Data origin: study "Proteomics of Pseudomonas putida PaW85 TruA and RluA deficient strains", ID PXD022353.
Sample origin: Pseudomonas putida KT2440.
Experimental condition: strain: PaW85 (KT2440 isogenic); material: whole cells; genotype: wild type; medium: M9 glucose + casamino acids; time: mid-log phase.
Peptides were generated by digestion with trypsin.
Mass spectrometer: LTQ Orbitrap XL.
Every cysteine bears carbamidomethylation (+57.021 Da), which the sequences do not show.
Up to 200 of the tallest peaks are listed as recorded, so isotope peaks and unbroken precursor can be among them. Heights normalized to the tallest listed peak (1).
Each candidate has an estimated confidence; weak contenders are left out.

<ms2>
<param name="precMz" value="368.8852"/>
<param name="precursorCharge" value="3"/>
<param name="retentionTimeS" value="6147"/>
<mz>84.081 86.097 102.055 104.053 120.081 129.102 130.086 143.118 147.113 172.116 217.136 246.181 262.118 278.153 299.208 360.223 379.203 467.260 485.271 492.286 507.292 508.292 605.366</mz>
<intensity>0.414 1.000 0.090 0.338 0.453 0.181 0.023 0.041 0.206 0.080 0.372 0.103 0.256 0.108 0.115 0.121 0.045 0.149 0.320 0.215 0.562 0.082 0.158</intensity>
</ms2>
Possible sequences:
#1 KAVEGLFNVK | 99%
Mods: none
Monoisotopic mass: 1103.6339 Da
Intensity explained: 75%
Cleavages seen: 6 of 9
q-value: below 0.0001
Protein match: Large ribosomal subunit protein uL23 (rplW, Q88QN3)
Organism: Pseudomonas putida
Order not shown by the fragments: K1-V3, E4-G5
Ion assignments: 84.081 imm(K-NH3), 86.097 imm(L/I), 102.055 imm(E), 120.081 imm(F), 129.102 y1-H2O, 130.086 y1-NH3, 147.113 y1, 246.181 y2, 262.118 int. FN, 299.208 b3, 360.223 y3, 467.260 b5-H2O, 485.271 b5, 507.292 y4, 508.292 y4 iso1